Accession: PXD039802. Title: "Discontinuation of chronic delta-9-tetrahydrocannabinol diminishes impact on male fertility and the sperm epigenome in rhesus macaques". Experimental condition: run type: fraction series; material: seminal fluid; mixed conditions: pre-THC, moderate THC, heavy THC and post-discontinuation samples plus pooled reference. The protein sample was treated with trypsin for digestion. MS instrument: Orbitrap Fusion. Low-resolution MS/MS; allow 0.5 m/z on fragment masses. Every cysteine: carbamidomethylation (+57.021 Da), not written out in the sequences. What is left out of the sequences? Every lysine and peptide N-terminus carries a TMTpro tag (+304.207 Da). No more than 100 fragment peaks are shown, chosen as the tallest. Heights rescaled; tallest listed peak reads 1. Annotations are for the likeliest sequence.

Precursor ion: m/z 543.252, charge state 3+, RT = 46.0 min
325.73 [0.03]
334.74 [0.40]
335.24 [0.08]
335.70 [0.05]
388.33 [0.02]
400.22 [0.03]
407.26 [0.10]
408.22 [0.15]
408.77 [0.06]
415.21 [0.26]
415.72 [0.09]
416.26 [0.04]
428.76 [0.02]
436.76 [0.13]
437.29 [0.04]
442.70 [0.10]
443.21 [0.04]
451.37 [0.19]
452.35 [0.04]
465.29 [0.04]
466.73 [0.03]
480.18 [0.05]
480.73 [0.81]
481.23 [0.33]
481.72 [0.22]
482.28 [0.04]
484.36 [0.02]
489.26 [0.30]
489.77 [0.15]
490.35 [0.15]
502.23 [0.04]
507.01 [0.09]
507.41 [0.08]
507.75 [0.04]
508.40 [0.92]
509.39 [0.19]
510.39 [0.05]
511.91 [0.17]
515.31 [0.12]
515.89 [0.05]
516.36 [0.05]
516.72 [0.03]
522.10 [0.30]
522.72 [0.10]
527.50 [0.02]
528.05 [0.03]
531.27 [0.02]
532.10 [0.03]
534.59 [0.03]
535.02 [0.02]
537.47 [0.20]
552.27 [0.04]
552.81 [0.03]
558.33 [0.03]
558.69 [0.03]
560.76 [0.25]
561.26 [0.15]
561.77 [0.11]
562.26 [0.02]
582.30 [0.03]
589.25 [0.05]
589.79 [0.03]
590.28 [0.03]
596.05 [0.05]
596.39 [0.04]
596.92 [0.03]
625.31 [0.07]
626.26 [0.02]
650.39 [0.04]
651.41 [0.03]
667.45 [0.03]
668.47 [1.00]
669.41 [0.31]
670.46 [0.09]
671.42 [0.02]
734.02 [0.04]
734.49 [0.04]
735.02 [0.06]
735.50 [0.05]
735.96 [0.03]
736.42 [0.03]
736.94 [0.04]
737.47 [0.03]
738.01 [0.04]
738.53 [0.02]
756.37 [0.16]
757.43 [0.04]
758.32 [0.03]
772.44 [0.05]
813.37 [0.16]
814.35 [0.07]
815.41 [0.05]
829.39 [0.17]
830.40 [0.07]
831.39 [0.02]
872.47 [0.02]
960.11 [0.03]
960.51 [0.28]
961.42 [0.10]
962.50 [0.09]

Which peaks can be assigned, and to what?
y1 451.37 | y2 508.40 | y3 668.47 | y3 2+ 334.74 | y4 2+ 408.22 | y5 872.47 | y5 2+ 436.76 | b1 465.29 | b2 625.31 | b3 756.37 | b4 813.37 | b4 2+ 407.26 | b5 960.51 | b5 2+ 480.73 | b6 2+ 560.76 | p-H2O 3+ 537.47 | y1 iso1 452.35 | y2 iso1 509.39 | b2 iso1 626.26 | y3 iso1 669.41 | b3 iso1 757.43 | b4 iso1 814.35 | b5 iso1 961.42

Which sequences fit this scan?
CCMGM[Oxidation]CGK
Conf.: highly likely
Lower-ranked matches: CCM[Oxidation]GMCGK - less likely